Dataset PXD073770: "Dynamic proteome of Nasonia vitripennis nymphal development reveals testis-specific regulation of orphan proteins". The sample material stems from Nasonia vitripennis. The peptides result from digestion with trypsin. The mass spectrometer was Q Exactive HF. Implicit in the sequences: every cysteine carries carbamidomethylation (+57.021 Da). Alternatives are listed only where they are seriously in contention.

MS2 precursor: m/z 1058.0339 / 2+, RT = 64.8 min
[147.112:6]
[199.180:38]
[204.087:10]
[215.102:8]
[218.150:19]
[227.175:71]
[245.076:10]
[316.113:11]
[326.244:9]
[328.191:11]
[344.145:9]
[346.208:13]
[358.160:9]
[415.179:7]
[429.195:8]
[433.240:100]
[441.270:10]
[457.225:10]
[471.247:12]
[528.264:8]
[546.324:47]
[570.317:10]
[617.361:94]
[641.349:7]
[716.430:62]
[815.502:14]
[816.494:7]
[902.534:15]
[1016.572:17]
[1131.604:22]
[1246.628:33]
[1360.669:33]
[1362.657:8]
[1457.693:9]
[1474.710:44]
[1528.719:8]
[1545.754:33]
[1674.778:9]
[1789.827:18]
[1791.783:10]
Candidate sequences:
1. LLVDEANNDDNSVVALSQAK - 0.99
Modified residues: none
Chemical formula: C88H147N25O35
Mass error: +1.9 ppm
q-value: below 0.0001
Taxon: Nasonia vitripennis
Residues whose order the peaks leave open: none
Matched peaks:
mz,ion
147.112,y1
218.150,y2
346.208,y3
433.240,y4
546.324,y5
617.361,y6
716.430,y7
815.502,y8
902.534,y9
1016.572,y10
1131.604,y11
1246.628,y12
1360.669,y13
1474.710,y14
1545.754,y15
1674.778,y16
1789.827,y17
227.175,b2
326.244,b3
441.270,b4
570.317,b5
641.349,b6
1457.693,y14-NH3
1528.719,y15-NH3
199.180,a2
215.102,internal-VD
245.076,internal-DE
316.113,internal-DEA
344.145,internal-VDE
415.179,internal-VDEA
457.225,internal-LVDE